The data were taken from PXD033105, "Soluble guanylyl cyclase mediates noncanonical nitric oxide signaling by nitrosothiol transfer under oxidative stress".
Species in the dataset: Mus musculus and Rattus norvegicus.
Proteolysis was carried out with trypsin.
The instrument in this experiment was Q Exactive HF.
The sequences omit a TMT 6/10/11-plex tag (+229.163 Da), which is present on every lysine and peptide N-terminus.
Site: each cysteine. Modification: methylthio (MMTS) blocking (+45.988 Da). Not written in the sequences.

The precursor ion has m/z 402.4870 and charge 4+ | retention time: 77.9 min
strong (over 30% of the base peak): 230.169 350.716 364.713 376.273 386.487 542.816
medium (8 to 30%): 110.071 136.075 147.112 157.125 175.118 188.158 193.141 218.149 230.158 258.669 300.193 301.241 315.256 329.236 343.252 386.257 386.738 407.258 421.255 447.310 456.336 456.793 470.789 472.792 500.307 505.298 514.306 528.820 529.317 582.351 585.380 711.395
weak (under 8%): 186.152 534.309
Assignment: VNREIVSGM[Oxidation]K
Confidence: secure, 99%
Next best: none found
Explained intensity: 58%
Bonds covered: 8 of 9
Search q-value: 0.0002
Order not shown by the fragments: N2-R3
Labelled peaks: y(1) +K (376.27); b(1) +V (329.24); b(3) 2+ +NR (300.19); b(4) 2+ +E (364.71); b(5) 2+ +I (421.26); b(6) 2+ +V (470.79); b(7) 2+ +S (514.31); b(8) 2+ +G (542.82); b(3)-NH3 (582.35); b(4)-NH3 (711.40); b(7)-H2O 2+ (505.30); a(1) (301.24); precursor-CH4SO 4+ (386.49); cleaved tag (230.17); precursor-CH4SO 4+ isotope (386.74)